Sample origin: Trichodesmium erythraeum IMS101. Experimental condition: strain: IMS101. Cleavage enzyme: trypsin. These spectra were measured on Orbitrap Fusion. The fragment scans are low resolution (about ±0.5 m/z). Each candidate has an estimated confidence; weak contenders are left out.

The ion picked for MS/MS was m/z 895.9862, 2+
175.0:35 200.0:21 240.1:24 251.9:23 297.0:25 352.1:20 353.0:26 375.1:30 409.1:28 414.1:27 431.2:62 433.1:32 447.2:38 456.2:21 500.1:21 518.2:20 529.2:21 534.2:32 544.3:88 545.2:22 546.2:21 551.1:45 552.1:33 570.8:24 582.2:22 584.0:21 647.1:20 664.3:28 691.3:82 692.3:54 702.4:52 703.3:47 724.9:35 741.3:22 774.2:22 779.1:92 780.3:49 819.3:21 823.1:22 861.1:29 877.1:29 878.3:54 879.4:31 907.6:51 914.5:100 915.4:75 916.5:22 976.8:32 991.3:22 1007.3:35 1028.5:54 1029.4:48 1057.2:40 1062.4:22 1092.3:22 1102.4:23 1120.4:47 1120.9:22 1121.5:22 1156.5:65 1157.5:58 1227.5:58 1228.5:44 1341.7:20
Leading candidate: VSYTLAQNPDTIITVR, probable, 90%
PTMs: none
Molecular formula: C79H131N21O26
Calculated mass: 1789.9574 Da
Share of listed intensity explained: 26%
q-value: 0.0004
Species: Trichodesmium erythraeum
Precursor neutral mass: 1789.958 Da
Order taken from the database: V1-L5, P9-D10, T11-I13, T14-V15
What each peak is:
175.0	y1
375.1	y3
702.4	y6
914.5	y8
1028.5	y9
1156.5	y10
1227.5	y11
433.1	b4-H2O
915.4	y8 13C
1157.5	y10 13C
1228.5	y11 13C